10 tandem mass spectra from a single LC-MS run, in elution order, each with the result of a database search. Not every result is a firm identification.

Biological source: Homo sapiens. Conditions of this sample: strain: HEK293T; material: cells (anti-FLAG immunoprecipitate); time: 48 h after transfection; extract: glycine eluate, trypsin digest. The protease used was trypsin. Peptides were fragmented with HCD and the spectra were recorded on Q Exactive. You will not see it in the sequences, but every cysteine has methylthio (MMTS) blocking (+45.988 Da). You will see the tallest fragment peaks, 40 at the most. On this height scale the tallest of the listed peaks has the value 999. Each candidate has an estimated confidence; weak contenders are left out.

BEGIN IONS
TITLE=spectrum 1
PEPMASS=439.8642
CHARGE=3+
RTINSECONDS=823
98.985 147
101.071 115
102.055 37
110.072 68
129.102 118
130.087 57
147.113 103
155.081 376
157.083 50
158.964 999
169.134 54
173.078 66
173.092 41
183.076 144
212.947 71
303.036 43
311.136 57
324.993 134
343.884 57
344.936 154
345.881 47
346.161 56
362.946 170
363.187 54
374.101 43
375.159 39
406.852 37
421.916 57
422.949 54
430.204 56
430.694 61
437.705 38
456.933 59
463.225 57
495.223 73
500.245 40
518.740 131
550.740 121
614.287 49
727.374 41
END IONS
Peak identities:
147.113: y1
363.187: y3
500.245: y4
614.287: y5
727.374: y6
437.705: y7++
495.223: y8++
129.102: y1-H2O
130.087: y1-NH3
346.161: y3-NH3
463.225: y8-CH4SO++
550.740: y9-NH3++
183.076: b2-H2O
311.136: b3-H2O
102.055: a1
173.092: a2
101.071: imm. Q
110.072: imm. H
ID: EAQDM(ox)LNHSEK (almost certain)
Molecular formula: C52H84N16O22S
Precursor error: +3.1 ppm
Species: Homo sapiens

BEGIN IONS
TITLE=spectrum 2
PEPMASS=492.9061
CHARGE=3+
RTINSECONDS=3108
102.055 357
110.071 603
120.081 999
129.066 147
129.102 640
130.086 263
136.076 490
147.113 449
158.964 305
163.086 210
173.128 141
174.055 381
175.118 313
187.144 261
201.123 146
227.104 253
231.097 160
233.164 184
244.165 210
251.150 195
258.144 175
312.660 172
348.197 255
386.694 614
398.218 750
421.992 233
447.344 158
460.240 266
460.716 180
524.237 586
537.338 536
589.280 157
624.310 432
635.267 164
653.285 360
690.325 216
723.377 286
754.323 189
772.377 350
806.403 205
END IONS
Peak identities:
147.113: y1
524.237: y4
653.285: y5
754.323: y6
398.218: b3
624.310: b5
312.660: b5++
723.377: b6
129.102: y1-H2O
130.086: y1-NH3
258.144: y2-H2O
460.240: y4-CH4SO
589.280: y5-CH4SO
635.267: y5-H2O
690.325: y6-CH4SO
233.164: a2
173.128: internal VT-CO
201.123: internal VT
227.104: internal PE
231.097: internal TE
251.150: internal LH
102.055: imm. E
110.071: imm. H
120.081: imm. F
ID: FLHPEVTETM(ox)EK (almost certain)
Molecular formula: C65H101N15O22S
Precursor error: -0.1 ppm
Species: Homo sapiens

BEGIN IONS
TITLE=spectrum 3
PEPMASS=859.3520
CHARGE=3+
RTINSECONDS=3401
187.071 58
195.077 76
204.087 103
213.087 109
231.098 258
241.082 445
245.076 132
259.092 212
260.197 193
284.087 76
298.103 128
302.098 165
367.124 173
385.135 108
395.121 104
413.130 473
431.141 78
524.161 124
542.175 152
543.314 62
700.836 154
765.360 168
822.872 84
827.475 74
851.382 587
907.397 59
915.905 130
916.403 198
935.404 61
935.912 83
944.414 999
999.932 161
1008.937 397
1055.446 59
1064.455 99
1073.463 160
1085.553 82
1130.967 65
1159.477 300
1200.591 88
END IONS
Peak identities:
260.197: y2
543.314: y5
827.475: y7
1085.553: y9
1200.591: y10
700.836: y12++
765.360: y13++
822.872: y14++
851.382: y15++
915.905: y16++
944.414: y17++
1008.937: y18++
1073.463: y19++
1130.967: y20++
1159.477: y21++
259.092: b2
431.141: b4
907.397: y16-NH3++
935.404: y17-H2O++
999.932: y18-H2O++
1064.455: y19-H2O++
241.082: b2-H2O
298.103: b3-H2O
413.130: b4-H2O
542.175: b5-H2O
231.098: a2
187.071: internal EG
245.076: internal DE
284.087: internal EGD-H2O
302.098: internal EGD
916.403: y16++ isotope
935.912: y17-H2O++ isotope
ID: EEGDEEGEGDEAEDEEQRGPELK (almost certain)
Molecular formula: C101H154N28O51
Precursor error: +0.9 ppm
Species: Homo sapiens

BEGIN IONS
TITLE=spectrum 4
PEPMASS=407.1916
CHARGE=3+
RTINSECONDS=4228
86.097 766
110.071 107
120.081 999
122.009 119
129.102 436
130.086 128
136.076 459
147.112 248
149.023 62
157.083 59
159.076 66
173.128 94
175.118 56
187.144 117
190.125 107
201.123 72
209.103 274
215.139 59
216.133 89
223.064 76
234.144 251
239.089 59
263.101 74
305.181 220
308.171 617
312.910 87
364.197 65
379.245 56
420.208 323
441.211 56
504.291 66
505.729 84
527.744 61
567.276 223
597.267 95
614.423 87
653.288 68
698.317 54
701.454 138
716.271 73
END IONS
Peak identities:
147.112: y1
234.144: y2
305.181: y3
420.208: y4
567.276: y5
716.271: y6
209.103: b2
308.171: b3
504.291: b5
653.288: b6
129.102: y1-H2O
130.086: y1-NH3
216.133: y2-H2O
159.076: internal AS
263.101: internal FD
110.071: imm. H
120.081: imm. F
ID: AHVVPCFDASK (almost certain)
Molecular formula: C53H82N14O15S2
Precursor error: +0.3 ppm
Species: Homo sapiens

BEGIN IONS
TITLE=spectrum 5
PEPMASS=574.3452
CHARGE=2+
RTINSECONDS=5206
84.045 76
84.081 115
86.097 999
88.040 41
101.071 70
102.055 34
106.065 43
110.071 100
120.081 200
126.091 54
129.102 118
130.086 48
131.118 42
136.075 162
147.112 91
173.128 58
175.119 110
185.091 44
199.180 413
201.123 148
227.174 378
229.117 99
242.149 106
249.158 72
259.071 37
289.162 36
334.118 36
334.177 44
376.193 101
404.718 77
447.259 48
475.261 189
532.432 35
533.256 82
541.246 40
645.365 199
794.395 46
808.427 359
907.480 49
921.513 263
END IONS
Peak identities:
175.119: y1
808.427: y7
404.718: y7++
921.513: y8
227.174: b2
199.180: a2
173.128: internal LS-CO
201.123: internal LS
334.177: internal GIY
86.097: imm. L/I
136.075: imm. Y
ID: ILLSGIYNVR (less likely)

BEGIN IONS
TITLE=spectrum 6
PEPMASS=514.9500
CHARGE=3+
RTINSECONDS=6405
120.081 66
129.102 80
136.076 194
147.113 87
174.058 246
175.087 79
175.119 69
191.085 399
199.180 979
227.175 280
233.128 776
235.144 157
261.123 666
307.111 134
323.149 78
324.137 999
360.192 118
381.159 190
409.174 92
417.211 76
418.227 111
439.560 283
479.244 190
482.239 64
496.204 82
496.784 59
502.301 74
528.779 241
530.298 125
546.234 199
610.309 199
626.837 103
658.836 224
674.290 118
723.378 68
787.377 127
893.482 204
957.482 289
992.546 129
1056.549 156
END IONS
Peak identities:
147.113: y1
409.174: y3
546.234: y4
674.290: y5
787.377: y6
957.482: y8
479.244: y8++
1056.549: y9
528.779: y9++
610.309: y10++
658.836: y11++
439.560: y11+++
227.175: b2
129.102: y1-H2O
723.378: y6-CH4SO
893.482: y8-CH4SO
992.546: y9-CH4SO
626.837: y11-CH4SO++
199.180: a2
360.192: internal PYV
417.211: internal PYVG
530.298: internal PYVGL
136.076: imm. Y
ID: LLPYVGLLQHM(ox)DK (almost certain)
Molecular formula: C71H115N17O19S
Precursor error: +0.4 ppm
Species: Homo sapiens

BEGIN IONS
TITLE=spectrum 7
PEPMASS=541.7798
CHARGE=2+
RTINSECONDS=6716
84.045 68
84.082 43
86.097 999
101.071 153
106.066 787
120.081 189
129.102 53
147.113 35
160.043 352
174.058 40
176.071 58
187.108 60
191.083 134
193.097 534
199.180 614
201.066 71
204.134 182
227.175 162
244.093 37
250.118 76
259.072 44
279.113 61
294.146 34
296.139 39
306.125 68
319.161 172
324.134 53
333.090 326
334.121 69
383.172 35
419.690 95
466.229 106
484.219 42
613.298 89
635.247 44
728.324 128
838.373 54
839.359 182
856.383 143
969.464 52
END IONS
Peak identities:
147.113: y1
728.324: y5
856.383: y6
969.464: y7
227.175: b2
129.102: y1-H2O
838.373: y6-H2O
839.359: y6-NH3
419.690: y6-H2O++
199.180: a2
84.045: imm. E-H2O
84.082: imm. K-NH3
86.097: imm. L/I
101.071: imm. Q
120.081: imm. F
ID: LLQRCFEK (more likely than not)

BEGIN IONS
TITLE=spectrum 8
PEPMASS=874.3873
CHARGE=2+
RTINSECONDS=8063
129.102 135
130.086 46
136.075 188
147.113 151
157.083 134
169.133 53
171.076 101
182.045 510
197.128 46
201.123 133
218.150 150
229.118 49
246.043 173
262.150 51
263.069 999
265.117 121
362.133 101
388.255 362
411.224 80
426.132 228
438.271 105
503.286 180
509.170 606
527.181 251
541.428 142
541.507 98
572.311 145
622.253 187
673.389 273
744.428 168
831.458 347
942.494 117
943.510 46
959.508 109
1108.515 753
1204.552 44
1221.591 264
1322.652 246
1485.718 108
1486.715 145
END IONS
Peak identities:
147.113: y1
218.150: y2
388.255: y4
503.286: y5
673.389: y7
744.428: y8
831.458: y9
959.508: y10
1108.515: y11
1221.591: y12
1322.652: y13
1485.718: y14
263.069: b2
426.132: b3
527.181: b4
129.102: y1-H2O
130.086: y1-NH3
201.123: y2-NH3
942.494: y10-NH3
1204.552: y12-NH3
362.133: b3-CH4SO
509.170: b4-H2O
622.253: b5-H2O
229.118: internal LD
265.117: internal YT
136.075: imm. Y
1486.715: y14 isotope
ID: DM(ox)YTICQSAGLDGLAK (almost certain)
Molecular formula: C72H118N18O26S3
Precursor error: -1.5 ppm
Species: Homo sapiens

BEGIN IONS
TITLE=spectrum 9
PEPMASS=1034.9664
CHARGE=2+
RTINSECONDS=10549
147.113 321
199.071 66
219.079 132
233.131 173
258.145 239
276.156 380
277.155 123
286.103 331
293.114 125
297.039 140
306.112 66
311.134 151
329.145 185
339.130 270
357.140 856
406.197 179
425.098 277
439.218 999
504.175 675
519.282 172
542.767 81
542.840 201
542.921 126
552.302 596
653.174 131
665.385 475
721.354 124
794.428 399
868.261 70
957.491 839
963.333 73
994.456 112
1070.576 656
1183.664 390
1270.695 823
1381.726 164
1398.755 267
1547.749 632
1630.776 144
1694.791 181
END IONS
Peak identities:
147.113: y1
276.156: y2
439.218: y3
552.302: y4
665.385: y5
794.428: y6
957.491: y7
1070.576: y8
1183.664: y9
1270.695: y10
1398.755: y11
1547.749: y12
1694.791: y13
258.145: y2-H2O
1381.726: y11-NH3
1630.776: y13-CH4SO
199.071: b2-H2O
286.103: b3-H2O
357.140: b4-H2O
504.175: b5-H2O
653.174: b6-H2O
868.261: b8-H2O
219.079: internal AM(ox)
277.155: internal LY
293.114: internal YE
297.039: internal M(ox)C
306.112: internal SAM(ox)
406.197: internal LYE
425.098: internal M(ox)CQ
519.282: internal LLYE
ID: ESSAM(ox)CQSLLYELLYEK (almost certain)
Molecular formula: C89H141N19O31S3
Precursor error: -1.0 ppm
Species: Homo sapiens

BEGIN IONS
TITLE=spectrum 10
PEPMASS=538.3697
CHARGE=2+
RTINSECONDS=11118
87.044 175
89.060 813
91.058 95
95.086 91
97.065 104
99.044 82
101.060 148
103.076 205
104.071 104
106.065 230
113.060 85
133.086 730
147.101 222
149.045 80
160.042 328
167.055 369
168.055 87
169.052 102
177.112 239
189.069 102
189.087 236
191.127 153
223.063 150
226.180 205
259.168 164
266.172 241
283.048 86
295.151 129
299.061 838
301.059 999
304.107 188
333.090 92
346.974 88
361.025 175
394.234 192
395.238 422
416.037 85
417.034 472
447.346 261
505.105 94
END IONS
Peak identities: none made
ID: unidentified